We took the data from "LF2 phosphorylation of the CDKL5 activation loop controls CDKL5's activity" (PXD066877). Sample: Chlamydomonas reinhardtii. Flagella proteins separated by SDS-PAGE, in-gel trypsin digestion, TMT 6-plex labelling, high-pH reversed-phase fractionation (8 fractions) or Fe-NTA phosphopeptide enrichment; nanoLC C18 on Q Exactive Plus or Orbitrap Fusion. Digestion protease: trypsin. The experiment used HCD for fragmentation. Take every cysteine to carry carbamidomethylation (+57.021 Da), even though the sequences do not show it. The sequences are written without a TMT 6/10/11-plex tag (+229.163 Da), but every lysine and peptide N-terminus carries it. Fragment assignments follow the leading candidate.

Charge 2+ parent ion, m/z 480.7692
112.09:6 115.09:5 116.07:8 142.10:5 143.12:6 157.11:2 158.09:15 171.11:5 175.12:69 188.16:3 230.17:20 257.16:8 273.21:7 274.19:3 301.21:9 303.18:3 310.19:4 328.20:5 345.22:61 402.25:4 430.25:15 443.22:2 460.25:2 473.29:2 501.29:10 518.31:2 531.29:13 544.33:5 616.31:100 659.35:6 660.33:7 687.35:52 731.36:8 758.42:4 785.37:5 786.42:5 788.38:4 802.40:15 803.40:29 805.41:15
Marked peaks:
ion	m/z
y1	175.12
y2	274.19
y3	345.22
y4	460.25
y5	531.29
y6	660.33
b1	301.21
b2	430.25
b3	501.29
b4	616.31
b5	687.35
b6	786.42
y1-H2O	157.11
y1-NH3	158.09
y2-NH3	257.16
y3-NH3	328.20
y4-NH3	443.22
a1	273.21
a2	402.25
a3	473.29
a5	659.35
a6	758.42
internal-AV-CO	143.12
internal-AV	171.11
imm. R-NH3	112.09
intact tag	230.17
Matches:
#1 AEADAVR (0.99)
Modified residues: only the fixed ones | Calculated mass: 959.5239 Da | Explained intensity: 80% | Cleavages seen: 6 of 6 | Order taken from the database: none